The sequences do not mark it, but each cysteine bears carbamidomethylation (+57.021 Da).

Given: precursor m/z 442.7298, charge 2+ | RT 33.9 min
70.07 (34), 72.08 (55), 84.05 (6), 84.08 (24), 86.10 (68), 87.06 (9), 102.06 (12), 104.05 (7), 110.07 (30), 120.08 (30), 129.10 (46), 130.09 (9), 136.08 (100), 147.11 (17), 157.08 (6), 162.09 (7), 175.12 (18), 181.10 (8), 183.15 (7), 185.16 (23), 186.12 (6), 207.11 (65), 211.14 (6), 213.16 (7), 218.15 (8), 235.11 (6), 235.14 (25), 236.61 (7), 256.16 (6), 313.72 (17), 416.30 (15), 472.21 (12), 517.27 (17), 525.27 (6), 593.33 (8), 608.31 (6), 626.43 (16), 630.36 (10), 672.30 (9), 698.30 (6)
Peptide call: VLM[Oxidation]SFSGK [highly likely]
Modifications: oxidation on M3 | Formula: C39H65N9O12S | Error: -2.6 ppm | Bond coverage: 3 of 7 | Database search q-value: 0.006 | Measured neutral mass: 883.445 Da | Order not shown by the fragments: V1-L2, S4-G7
Peaks accounted for: 72.08 imm(V), 84.08 imm(K-NH3), 86.10 imm(L/I), 104.05 imm(M), 120.08 imm(F), 129.10 y(1)-H2O, 130.09 y(1)-NH3, 147.11 y(1), 185.16 a(2), 186.12 y(2)-H2O, 213.16 b(2), 525.27 y(5), 608.31 y(6)-CH4SO, 672.30 y(6)

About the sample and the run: The peptides result from digestion with trypsin.